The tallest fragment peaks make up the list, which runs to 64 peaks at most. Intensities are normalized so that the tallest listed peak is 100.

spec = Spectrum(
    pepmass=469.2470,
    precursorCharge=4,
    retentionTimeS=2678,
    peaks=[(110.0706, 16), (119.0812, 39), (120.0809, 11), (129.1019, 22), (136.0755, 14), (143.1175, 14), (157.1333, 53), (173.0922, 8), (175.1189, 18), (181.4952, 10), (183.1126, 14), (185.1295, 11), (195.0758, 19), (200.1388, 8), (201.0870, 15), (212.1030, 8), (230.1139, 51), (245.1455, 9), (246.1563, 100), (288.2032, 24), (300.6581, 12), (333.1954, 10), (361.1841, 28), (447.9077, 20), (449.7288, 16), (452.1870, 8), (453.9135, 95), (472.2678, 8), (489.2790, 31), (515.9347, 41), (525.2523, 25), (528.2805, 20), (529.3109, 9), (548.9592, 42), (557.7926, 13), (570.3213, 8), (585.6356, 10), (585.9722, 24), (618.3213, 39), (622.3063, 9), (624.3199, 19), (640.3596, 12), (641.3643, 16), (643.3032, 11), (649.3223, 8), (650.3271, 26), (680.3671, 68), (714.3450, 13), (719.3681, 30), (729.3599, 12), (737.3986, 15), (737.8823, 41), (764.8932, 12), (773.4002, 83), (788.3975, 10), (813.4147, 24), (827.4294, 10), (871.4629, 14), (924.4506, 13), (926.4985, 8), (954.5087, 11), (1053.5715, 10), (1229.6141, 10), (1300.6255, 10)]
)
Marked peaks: y2 = 246.1563 | y11^3 = 453.9135 | y13^2 = 773.4002 | y11^2 = 680.3671 | b2 = 230.1139 | y14^3 = 548.9592 | y13^3 = 515.9347 | y12^2 = 737.8823 | y5 = 618.3213 | y4 = 489.2790 | y6 = 719.3681 | y3 = 361.1841 | internal LREE = 528.2805 | y1 = 175.1189 | y5-H2O^2 = 300.6581 | y12-NH3^2 = 729.3599 | y10-NH3 = 1229.6141 | y4^2 = 245.1455 | b2-H2O = 212.1030
Sequence: TQVADLREELTEKDAR
Probability correct: 99%
PTMs: none | Calculated mass: 1872.9541 Da | Backbone bonds with an ion: 10 of 15 | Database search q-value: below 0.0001 | Protein: Kinesin heavy chain, putative (TGME49_273560, A0A125YU28) | Residues: 1385-1400 | Measured neutral mass: 1872.959 Da | Order taken from the database: T1-Q2, L6-L10

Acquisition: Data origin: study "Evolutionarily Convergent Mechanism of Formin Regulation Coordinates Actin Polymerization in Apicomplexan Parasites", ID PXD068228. Source organism: Toxoplasma gondii ME49. The study asks how formin 1 (FRM1) in Toxoplasma gondii is positioned at the parasite apex and regulated during the switch from intracellular replication to motility. Proteins bound to beads, likely co-purifying with FRM1, were identified by mass spectrometry; this revealed a complex with a protein methyltransferase. Recorded for this sample: strain: ME49; extract: in-gel tryptic digest. Digest: trypsin. Note that the instrument was Orbitrap Eclipse.